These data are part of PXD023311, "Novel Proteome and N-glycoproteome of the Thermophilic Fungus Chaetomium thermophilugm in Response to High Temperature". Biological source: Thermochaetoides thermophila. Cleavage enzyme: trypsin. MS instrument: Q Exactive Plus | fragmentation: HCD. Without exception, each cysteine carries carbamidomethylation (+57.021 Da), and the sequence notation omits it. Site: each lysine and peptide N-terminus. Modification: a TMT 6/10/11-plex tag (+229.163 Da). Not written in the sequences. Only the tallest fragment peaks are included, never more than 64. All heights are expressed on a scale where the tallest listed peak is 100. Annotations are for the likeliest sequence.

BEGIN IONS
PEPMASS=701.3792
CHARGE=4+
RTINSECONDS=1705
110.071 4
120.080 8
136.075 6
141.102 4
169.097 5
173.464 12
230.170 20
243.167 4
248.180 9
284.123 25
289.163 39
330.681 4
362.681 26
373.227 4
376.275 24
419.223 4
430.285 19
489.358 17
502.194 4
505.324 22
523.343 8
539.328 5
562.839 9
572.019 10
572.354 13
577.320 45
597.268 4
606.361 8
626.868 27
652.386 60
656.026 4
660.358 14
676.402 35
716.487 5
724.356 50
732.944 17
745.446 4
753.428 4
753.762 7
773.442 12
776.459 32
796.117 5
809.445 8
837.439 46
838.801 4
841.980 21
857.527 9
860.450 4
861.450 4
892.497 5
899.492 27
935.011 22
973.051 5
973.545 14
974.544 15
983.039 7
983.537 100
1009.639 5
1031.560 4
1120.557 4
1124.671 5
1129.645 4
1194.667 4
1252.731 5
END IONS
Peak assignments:
ion	m/z
y1 +K	376.275
y2 +F	523.343
y3 +E	652.386
y4 +K	1009.639
y4++	505.324
y5 +D	1124.671
y5++	562.839
y6 +Q	1252.731
y6++	626.868
y7++ +V	676.402
y8++ +L	732.944
y9++ +S	776.459
y10++ +M	841.980
y11++ +D	899.492
y12++ +A	935.011
y13++ +P	983.537
y13+++	656.026
b2 +SL	430.285
b3 +M[Oxidation]	577.320
b4 +M[Oxidation]	724.356
b5 +L	837.439
b8 +PAD	1120.557
y14-NH3++	1031.560
b4-CH4SO	660.358
b5-CH4SO	773.442
a5	809.445
int(PA-CO)	141.102
int(PA)	169.097
int(PAD)	284.123
int(PADMS)	502.194
imm. F	120.080
whole tag	230.170
Candidate peptides:
1. SLM[Oxidation]M[Oxidation]LPADMSLVQDKEFK: confident
Modifications: oxidation on M3 and oxidation on M4
Chemical formula: C115[13C]12H211N24[15N]3O36S3
Calculated mass: 2801.4986 Da
Precursor mass error: -3.9 ppm
Bond coverage: 16 of 17
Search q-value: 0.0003
Protein's organism: Chaetomium thermophilum
Residues the ladder does not order: S1-L2